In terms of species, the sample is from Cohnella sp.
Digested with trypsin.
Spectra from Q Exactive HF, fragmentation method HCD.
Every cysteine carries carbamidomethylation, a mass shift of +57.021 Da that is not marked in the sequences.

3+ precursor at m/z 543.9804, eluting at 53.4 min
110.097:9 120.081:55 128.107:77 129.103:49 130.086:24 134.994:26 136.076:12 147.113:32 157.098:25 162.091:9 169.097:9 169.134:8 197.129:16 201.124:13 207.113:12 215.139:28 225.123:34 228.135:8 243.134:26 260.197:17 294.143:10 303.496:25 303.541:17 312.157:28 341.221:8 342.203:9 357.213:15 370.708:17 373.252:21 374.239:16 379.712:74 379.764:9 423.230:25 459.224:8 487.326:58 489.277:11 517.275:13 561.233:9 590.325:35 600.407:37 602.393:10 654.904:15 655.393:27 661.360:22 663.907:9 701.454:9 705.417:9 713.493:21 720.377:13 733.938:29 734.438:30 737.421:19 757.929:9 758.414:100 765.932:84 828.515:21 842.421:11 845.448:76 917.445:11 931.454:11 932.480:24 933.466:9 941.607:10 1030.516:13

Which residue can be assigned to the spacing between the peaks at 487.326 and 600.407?
Delta = 113.081; match: leucine or isoleucine (L/I) (residue mass 113.084).

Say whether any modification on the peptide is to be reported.
Yes. Modification(s): oxidation on M3.

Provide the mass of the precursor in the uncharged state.
Using (m/z − 1.00728) × 3, the mass is 1628.919 Da.

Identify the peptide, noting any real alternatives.
VGM(+15.99)QEKLDLILNLK
Assignment confidence: confident, 99%

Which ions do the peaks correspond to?
765.932 (y13^2+); 487.326 (y4); 129.103 (a2); 600.407 (y5); 147.113 (y1); 734.438 (y13-CH4SO^2+ M+1); 733.938 (y13-CH4SO^2+); 655.393 (y11-NH3^2+); 157.098 (b2); 130.086 (y1-NH3); 828.515 (y7); 713.493 (y6); 737.421 (y12^2+); 260.197 (y2); 374.239 (y3); 357.213 (y3-NH3); 654.904 (y11-H2O^2+); 1030.516 (b9); 917.445 (b8); 941.607 (y8); 561.233 (b5); 342.203 (int(LDL)); 705.417 (y12-CH4SO^2+); 663.907 (y11^2+); 341.221 (int(ILN)); 459.224 (b8^2+)

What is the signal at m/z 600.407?
m/z 600.407: y5, the last 5 residues (ILNLK), charge 1+.

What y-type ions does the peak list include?
y1, y2, y3, y4, y5, y6, y7, y8, y11, y12 and y13.